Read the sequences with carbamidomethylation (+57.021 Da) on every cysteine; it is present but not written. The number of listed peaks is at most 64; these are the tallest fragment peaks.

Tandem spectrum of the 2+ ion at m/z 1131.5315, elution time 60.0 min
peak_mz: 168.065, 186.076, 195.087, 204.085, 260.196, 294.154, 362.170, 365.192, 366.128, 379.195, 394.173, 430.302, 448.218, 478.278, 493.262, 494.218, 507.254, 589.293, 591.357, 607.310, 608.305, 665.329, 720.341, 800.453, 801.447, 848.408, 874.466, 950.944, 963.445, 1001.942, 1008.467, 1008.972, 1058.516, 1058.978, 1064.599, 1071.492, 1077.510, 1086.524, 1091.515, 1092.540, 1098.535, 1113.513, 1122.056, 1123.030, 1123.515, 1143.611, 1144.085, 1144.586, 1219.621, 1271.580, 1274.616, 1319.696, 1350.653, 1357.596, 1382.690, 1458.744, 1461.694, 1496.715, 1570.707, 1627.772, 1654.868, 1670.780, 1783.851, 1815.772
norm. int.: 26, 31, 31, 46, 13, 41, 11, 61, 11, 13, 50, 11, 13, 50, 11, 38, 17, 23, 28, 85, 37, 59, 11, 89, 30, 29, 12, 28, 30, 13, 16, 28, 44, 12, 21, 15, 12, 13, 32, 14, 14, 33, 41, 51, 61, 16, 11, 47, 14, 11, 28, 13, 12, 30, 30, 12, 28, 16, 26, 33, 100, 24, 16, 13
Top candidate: VFDCIMNYKKDECEGLLK 0.99
Formula: C98H156N24O31S3
Calculated mass: 2261.0530 Da
Mass error: -2.0 ppm
Explained intensity: 20%
Bond coverage: 11 of 17
Protein match: Tr-type G domain-containing protein (A0A7M7G7I0)
Protein's organism: Nasonia vitripennis
Neutral mass: 2261.048 Da
Assignments: y2 (260.20) | b3 (362.17) | y4 (430.30) | y7 (848.41) | y15²⁺ (950.94) | y8 (963.45) | b16²⁺ (1001.94) | y16²⁺ (1008.47) | y16²⁺ M+1 (1008.97) | y9 (1091.52) | parent-NH3²⁺ (1123.03) | y10 (1219.62) | y11 (1382.69) | y12 (1496.72) | y13 (1627.77) | b14-NH3 (1815.77)

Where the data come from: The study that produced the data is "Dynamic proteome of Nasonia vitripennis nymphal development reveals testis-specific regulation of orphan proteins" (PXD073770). organism=Nasonia vitripennis. Protease used: trypsin. What were the spectra measured on? Q Exactive HF.